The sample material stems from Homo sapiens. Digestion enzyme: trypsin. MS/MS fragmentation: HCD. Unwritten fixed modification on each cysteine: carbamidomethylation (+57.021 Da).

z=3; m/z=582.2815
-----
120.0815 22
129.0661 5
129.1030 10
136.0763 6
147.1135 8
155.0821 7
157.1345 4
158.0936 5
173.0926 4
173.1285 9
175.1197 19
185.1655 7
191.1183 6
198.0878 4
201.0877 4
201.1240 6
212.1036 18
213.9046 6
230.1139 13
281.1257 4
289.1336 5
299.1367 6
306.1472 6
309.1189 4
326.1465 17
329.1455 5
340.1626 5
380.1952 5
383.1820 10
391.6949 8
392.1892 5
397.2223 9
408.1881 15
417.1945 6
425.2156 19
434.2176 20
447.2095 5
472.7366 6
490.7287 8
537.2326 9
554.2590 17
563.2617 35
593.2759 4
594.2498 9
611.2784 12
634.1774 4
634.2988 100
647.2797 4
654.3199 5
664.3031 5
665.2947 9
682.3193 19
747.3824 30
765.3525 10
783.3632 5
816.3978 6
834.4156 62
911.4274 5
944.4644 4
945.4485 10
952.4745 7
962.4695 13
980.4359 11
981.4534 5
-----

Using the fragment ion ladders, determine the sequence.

The neutral mass of the precursor (m/z 582.2815, 3+) is 1743.823 Da.

Reading from the C-terminal end, the y series starts at water plus a proton (19.018):
y1 175.1197: +156.1019 = R
y3 434.2176: +259.0979 = tentatively C(+57.02) + V, or M + Q, order unknown
y4 563.2617: +129.0441 = E
y5 634.2988: +71.0371 = A
y6 747.3824: +113.0836 = L/I
y7 834.4156: +87.0332 = S
y8 962.4695: +128.0539 = Q
Mass difference, last y ion to MH+: 782.36 = unidentified residues

The b ions, taken from the N-terminus, build up from a proton (1.007):
b2 155.0821: +154.0748 = tentatively G + P, order unknown
b3 212.1036: +57.0215 = G
b4 326.1465: +114.0429 = N
b5 425.2156: +99.0691 = V
b6 554.2590: +129.0434 = E
b7 611.2784: +57.0194 = G
b8 682.3193: +71.0409 = A
b9 783.3632: +101.0439 = T
b10 911.4274: +128.0642 = Q

Result: [154.0748]GNVEGATQSLAE[259.0979]R, incomplete where a mass is shown. Read L as L or I.

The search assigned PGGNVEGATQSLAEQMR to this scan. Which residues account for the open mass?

154.0748 Da is PG, whose residues add up to 154.074.
259.0979 Da is QM, whose residues add up to 259.099.
The whole peptide comes to 1743.821 Da, against 1743.823 measured.

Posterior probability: 99%
Peaks accounted for: 175.1197 is y1, 434.2176 is y3, 563.2617 is y4, 634.2988 is y5, 747.3824 is y6, 834.4156 is y7, 962.4695 is y8, 155.0821 is b2, 212.1036 is b3, 326.1465 is b4, 425.2156 is b5, 554.2590 is b6, 611.2784 is b7, 682.3193 is b8, 783.3632 is b9, 911.4274 is b10, 158.0936 is y1-NH3, 289.1336 is y2-NH3, 417.1945 is y3-NH3, 816.3978 is y7-H2O, 944.4644 is y8-H2O, 945.4485 is y8-NH3, 472.7366 is y8-H2O++, 309.1189 is b4-NH3, 408.1881 is b5-NH3, 537.2326 is b6-NH3, 593.2759 is b7-H2O, 594.2498 is b7-NH3, 664.3031 is b8-H2O, 665.2947 is b8-NH3, 765.3525 is b9-H2O, 980.4359 is b11-H2O, 397.2223 is a5, 654.3199 is a8, 129.0661 is internal GA, 173.0926 is internal AT, 173.1285 is internal SL-CO, 201.0877 is internal AE, 201.1240 is internal SL, 230.1139 is internal TQ, 329.1455 is internal AEQ